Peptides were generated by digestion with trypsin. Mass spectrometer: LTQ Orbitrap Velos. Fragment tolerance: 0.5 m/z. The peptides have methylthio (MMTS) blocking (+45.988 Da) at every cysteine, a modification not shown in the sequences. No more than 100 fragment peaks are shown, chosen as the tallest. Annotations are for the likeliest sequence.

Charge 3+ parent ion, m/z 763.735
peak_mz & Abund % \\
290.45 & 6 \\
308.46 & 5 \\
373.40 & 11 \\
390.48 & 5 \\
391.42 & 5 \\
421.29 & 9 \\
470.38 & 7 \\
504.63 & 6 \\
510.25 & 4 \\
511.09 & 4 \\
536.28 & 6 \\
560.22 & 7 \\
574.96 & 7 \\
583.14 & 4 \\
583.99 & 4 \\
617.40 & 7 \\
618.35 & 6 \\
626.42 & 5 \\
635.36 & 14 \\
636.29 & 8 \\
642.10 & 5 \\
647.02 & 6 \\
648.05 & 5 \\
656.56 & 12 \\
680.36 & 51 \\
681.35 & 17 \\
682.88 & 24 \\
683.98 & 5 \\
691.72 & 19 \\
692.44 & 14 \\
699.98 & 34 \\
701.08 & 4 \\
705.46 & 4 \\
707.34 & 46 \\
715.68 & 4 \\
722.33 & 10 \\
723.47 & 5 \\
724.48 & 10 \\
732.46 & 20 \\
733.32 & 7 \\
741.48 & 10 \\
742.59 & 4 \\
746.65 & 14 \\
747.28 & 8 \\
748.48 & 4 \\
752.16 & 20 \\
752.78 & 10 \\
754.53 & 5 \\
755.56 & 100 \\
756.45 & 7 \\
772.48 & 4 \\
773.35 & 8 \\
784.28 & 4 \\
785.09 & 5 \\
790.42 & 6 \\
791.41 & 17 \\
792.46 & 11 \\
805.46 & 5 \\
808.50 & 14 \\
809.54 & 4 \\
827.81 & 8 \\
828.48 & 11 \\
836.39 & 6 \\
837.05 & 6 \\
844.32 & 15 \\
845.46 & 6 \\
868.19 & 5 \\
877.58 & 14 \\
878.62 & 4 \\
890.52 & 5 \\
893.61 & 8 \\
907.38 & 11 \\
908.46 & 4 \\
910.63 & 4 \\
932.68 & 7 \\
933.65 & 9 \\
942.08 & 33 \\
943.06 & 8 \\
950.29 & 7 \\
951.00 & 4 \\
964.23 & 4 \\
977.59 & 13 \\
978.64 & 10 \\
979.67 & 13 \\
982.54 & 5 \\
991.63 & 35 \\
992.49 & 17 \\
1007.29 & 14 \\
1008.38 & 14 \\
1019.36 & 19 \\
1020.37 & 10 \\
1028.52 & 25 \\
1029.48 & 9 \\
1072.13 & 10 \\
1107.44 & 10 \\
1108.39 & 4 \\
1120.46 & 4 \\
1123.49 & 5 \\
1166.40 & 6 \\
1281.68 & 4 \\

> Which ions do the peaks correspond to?
y4: 470.38
b10^2: 510.25
b5: 536.28
b6: 635.36
y6: 680.36
y6+i: 681.35
b13-H2O^2: 682.88
y12^2: 699.98
y19^3: 707.34
b7: 722.33
b7+i: 723.47
b14-H2O^2: 732.46
b14^2: 741.48
y7-H2O: 790.42
y7-NH3 or a8: 791.41
b15^2: 805.46
y7: 808.50
y7+i: 809.54
y16^2: 877.58
y8: 907.38
y8+i: 908.46
y17^2: 942.08
y18^2: 991.63
b10: 1019.36
b10+i: 1020.37
b19^2: 1028.52
b20^2: 1072.13
y10: 1123.49
b11: 1166.40
b12: 1281.68

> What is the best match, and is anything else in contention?
GIHVEVSPAEFDTVQPIHVSK
Conf.: firm, 99%

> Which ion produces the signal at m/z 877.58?
The ion observed at m/z 877.58 is y16^2. It represents the last 16 residues (VSPAEFDTVQPIHVSK), charge 2+.

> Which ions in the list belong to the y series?
y4, y6, y7, y8, y10, y12, y16, y17, y18 and y19.